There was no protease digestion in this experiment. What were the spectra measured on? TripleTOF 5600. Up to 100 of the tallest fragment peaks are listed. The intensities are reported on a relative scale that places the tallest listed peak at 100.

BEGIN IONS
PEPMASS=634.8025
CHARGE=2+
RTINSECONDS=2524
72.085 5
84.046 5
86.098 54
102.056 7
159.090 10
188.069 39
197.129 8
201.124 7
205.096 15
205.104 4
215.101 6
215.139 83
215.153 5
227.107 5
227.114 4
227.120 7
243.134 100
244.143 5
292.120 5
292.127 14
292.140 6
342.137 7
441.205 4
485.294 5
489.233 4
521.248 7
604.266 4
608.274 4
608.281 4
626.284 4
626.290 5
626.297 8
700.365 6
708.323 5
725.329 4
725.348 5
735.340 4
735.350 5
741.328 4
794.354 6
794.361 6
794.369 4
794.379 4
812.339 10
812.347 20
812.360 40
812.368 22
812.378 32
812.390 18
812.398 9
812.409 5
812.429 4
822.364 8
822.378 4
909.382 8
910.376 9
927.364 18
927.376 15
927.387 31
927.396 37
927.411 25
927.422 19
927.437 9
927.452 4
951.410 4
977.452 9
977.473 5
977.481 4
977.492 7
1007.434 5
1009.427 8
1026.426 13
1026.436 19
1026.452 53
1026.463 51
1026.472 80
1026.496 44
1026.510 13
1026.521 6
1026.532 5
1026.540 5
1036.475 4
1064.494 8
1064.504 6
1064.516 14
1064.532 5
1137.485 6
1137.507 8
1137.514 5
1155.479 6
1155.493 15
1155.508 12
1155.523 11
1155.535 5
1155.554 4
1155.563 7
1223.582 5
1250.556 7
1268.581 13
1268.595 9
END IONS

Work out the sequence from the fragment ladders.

For precursor m/z 634.8025 and charge 2+: neutral mass 1267.590 Da.

y series, C-terminal end first, starting from the mass of water plus a proton (19.018):
y1 205.096: +186.078 = W
y2 292.127: +87.031 = S
y 725.329: +433.202 = a gap, not read here
y 812.368: +87.039 = S
y 927.396: +115.028 = D
y 1026.463: +99.067 = V
y 1155.508: +129.045 = E
From the last y ion up to MH+: 113.09 = L/I

b series, N-terminal end first, starting from the mass of a proton (1.007):
b2 243.134: +242.127 = maybe E + L/I, or K + N; order not shown
b 700.365: +457.231 = a gap, not read here
b 977.473: +277.108 = maybe N + Y; order not shown
b 1064.504: +87.031 = S
Last b ion to whole peptide (MH+, less water): 186.08 = W

Joining the ladders at b 700.365 and y 725.329: 156.09 = R

So far the sequence reads LEVDSR[gap 277.108]SW, with masses in place of the unread parts. Leu and Ile weigh the same, so both are written L.

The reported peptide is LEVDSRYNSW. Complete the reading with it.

277.108 Da is YN, whose residues add up to 277.106.
Calculated mass 1267.583 Da; observed 1267.590 Da.

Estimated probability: 0.99
Peak labels: 205.10 y_1; 292.13 y_2; 725.33 y_5; 812.37 y_6; 927.40 y_7; 1026.46 y_8; 1155.51 y_9; 243.13 b_2; 700.37 b_6; 977.47 b_8; 489.23 b_8++; 1064.50 b_9; 708.32 y_5-NH3; 794.36 y_6-H2O; 909.38 y_7-H2O; 910.38 y_7-NH3; 1009.43 y_8-NH3; 1137.49 y_9-H2O; 215.14 a_2; 626.28 precursor-NH3++; 1268.60 precursor; 521.25 SRYN internal; 86.10 L/I immonium; 102.06 E immonium; 159.09 W immonium